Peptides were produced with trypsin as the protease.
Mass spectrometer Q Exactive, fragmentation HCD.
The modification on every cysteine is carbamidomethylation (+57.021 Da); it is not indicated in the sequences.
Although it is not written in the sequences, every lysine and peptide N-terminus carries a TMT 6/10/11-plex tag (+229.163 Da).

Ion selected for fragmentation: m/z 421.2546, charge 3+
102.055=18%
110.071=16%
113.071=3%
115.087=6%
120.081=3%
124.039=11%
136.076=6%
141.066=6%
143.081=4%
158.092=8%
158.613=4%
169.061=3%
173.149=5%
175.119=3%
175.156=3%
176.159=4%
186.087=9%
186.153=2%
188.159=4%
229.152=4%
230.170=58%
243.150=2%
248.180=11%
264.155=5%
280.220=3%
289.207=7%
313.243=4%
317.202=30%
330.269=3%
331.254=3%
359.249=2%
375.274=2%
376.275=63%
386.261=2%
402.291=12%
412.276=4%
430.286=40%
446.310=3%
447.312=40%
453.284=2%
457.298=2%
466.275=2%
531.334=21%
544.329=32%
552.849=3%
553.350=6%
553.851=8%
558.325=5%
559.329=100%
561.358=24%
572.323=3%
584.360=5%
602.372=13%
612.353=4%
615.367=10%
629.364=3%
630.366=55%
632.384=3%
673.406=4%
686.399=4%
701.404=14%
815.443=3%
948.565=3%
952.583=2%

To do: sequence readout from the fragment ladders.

The neutral mass calculated from the precursor m/z 421.2546 and charge 3+ is 1260.742 Da.

y series, C-terminal residue first, counted from water plus a proton (19.018):
y1 376.275: +357.257 = K(+229.16)
y2 447.312: +71.037 = A
y3 561.358: +114.046 = N
Subtracting the last y ion from MH+: 700.39 = unidentified residues

The b ions, taken from the N-terminus, build up from a proton (1.007):
b1 317.202: +316.195 = S with the terminal +229.16
b2 430.286: +113.084 = L/I
b3 559.329: +129.043 = E
b4 630.366: +71.037 = A
b5 701.404: +71.038 = A
b6 815.443: +114.039 = N
Remainder from the last b ion to MH+ minus water: 428.30 = a gap consistent with A + K(+229.16)

We match the spectrum to SLEAANAK, calculated mass 1260.744 Da. Note that the steps do not separate L from I.

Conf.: 99%
Ion assignments: 102.055 -> imm E, 115.087 -> AA-28 internal, 143.081 -> AA internal, 158.092 -> AN-28 internal, 186.087 -> AN internal, 230.170 -> whole tag, 289.207 -> a1, 317.202 -> b1, 359.249 -> y1-17, 376.275 -> y1, 402.291 -> a2, 412.276 -> b2-18, 430.286 -> b2, 447.312 -> y2, 531.334 -> a3, 544.329 -> y3-17, 559.329 -> b3, 561.358 -> y3, 602.372 -> a4, 612.353 -> b4-18, 615.367 -> y4-17, 630.366 -> b4, 673.406 -> a5, 686.399 -> y5-17, 701.404 -> b5, 815.443 -> b6